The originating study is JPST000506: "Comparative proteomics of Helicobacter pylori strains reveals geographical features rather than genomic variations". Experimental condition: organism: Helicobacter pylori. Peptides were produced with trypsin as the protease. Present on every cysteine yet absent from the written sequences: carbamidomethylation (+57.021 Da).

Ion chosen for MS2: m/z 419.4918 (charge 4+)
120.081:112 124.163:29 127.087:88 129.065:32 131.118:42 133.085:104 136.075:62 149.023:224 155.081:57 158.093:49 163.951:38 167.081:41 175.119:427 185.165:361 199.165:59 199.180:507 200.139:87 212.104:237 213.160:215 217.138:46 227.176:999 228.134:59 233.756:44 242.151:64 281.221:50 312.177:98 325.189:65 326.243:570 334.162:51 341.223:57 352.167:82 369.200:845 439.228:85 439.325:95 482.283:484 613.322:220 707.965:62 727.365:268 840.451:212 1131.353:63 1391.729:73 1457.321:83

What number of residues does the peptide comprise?
Residue count: 15.

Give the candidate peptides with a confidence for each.
- ILVIQGPNLNMLGHR | confident, 99%

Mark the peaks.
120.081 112 n/a
124.163 29 n/a
127.087 88 internal GP-CO
129.065 32 n/a
131.118 42 n/a
133.085 104 n/a
136.075 62 n/a
149.023 224 n/a
155.081 57 internal GP
158.093 49 y1-NH3
163.951 38 n/a
167.081 41 n/a
175.119 427 y1
185.165 361 internal LV-CO
199.165 59 n/a
199.180 507 a2
200.139 87 internal NL-CO
212.104 237 internal PN
213.160 215 internal LV
217.138 46 n/a
227.176 999 b2
228.134 59 internal NL
233.756 44 n/a
242.151 64 internal IQ
281.221 50 n/a
312.177 98 y2
325.189 65 internal PNL
326.243 570 b3
334.162 51 n/a
341.223 57 n/a
352.167 82 n/a
369.200 845 y3
439.228 85 internal PNLN
439.325 95 b4
482.283 484 y4
613.322 220 y5
707.965 62 n/a
727.365 268 y6
840.451 212 y7
1131.353 63 n/a
1391.729 73 n/a
1457.321 83 n/a

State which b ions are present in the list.
b2, b3 and b4.

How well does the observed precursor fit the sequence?
Expected m/z 419.4923; deviation -1.1 ppm.

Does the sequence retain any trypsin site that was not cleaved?
No missed sites.

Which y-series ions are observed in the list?
y1, y2, y3, y4, y5, y6 and y7.